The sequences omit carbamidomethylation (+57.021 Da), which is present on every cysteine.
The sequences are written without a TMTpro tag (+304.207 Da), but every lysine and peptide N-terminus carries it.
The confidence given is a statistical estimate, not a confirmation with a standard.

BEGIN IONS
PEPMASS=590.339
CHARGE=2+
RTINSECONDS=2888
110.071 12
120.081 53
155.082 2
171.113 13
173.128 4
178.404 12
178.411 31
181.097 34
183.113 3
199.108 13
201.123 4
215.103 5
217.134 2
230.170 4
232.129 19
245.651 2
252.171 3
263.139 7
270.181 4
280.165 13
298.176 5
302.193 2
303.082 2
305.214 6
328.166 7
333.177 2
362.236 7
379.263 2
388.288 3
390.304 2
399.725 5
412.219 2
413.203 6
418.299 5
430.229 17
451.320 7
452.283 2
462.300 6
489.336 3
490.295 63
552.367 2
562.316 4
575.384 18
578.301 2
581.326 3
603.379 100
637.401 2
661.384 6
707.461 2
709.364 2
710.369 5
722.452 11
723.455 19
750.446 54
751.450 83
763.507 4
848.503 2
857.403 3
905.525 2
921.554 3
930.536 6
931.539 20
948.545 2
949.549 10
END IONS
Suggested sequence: GQIFPTVN, probability 99%
Molecular formula: C48[13C]7H87N11[15N]2O15
Intensity explained: 61%
Backbone bonds with an ion: 6 of 7
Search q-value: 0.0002
Protein: Transcription elongation factor SPT6 (SUPT6H, Q7KZ85)
Position in protein: 1498-1505
Annotated peaks: 120.081 (immonium F), 171.113 (int(PT-CO)), 173.128 (int(TV-CO)), 181.097 (int(PT-H2O)), 183.113 (int(TV-H2O)), 199.108 (int(PT)), 201.123 (int(TV)), 215.103 (y2-NH3), 232.129 (y2), 280.165 (int(PTV-H2O)), 298.176 (int(PTV)), 305.214 (intact tag), 333.177 (y3), 362.236 (b1), 412.219 (y4-H2O), 413.203 (y4-NH3), 430.229 (y4), 462.300 (a2), 490.295 (b2), 575.384 (a3), 603.379 (b3), 722.452 (a4), 750.446 (b4), 930.536 (b6-H2O), 948.545 (b6)

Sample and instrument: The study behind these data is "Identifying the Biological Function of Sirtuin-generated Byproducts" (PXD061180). Sample from Homo sapiens. The sample: strain: HCT116; material: cell lysate; extract: soluble fraction after 48-58 °C heat gradient; multiplexed treatments: water control, O-acetyl-ADP-ribose, ADP-ribose, nicotinamide, NAD, AMP (1 mM each). Protease used: trypsin. Fragmentation: HCD; instrument: Orbitrap Fusion Lumos.